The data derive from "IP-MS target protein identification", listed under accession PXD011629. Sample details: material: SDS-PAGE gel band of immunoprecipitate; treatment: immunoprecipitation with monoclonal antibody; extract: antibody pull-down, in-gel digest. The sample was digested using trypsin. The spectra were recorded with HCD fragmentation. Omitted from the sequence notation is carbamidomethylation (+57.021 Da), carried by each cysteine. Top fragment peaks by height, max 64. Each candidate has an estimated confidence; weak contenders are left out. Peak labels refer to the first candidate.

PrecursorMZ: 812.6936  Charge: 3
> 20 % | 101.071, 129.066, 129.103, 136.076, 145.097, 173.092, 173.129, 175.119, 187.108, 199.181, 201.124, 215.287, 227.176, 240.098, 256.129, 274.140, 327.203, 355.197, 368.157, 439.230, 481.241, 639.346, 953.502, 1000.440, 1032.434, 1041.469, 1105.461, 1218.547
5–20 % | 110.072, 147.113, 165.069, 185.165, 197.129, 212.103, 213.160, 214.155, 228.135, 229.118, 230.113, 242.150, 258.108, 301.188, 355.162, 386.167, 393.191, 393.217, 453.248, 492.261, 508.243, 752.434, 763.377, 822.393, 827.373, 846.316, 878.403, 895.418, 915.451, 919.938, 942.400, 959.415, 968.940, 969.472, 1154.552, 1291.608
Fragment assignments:
  175.119 y1 +R
  393.191 y3 +MS
  492.261 y4 +V
  827.373 y7 +M(ox)ST
  942.400 y8 +D
  1105.461 y9 +Y
  1032.434 y19^2
  173.092 b2 +TA
  274.140 b3 +T
  763.377 y7-CH4SO
  878.403 y8-CH4SO
  1041.469 y9-CH4SO
  1154.552 y10-CH4SO
  1291.608 y11-CH4SO
  1000.440 y19-CH4SO^2
  256.129 b3-H2O
  355.197 b4-H2O
  145.097 a2
  439.230 STHI internal
  110.072 immonium H
  136.076 immonium Y
Proposed peptide: TATVGGAM(ox)MGSTHIYDM(ox)STVMSR (tentative, 45%); alternatively TATVGGAMM(ox)GSTHIYDM(ox)STVMSR (tentative, 40%)
From protein: Splicing factor 3B subunit 2 (SF3B2, Q13435); Precursor neutral mass: 2435.059 Da